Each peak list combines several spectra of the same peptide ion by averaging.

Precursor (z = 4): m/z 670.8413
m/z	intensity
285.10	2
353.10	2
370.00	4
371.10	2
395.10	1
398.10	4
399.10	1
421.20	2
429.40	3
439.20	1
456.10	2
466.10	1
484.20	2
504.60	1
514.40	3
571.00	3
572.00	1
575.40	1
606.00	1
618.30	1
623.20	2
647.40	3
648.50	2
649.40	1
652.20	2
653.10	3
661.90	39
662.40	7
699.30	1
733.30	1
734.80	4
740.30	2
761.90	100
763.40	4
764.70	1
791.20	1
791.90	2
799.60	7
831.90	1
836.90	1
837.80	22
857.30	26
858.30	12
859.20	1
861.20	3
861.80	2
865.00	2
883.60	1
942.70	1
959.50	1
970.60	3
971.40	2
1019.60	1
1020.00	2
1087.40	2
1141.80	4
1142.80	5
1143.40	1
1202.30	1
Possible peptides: {"VANLPFVGSDVLASAAC[Carbamidomethyl]M[Oxidation]DKDVTKR": "strong"}
Elemental formula: C114H190N32O38S2
Share of listed intensity explained: 54%
Source protein: D-alanine--D-alanine ligase A (ddlA, P0A6J8)
Order taken from the database: V1-A2, P5-F6, G8-L12, A13-R25
Ion assignments: y13^2 = 734.80 | y18^2 = 970.60 | y19^2 +V = 1020.00 | y21^3 +PF = 761.90 | y22^3 +L = 799.60 | y23^3 +N = 837.80 | b4 = 398.10 | a9 = 857.30 | b4+i = 399.10

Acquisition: Taxonomy: Escherichia coli. Fragmentation used: CID. The fragment scans are low resolution (about ±0.5 m/z).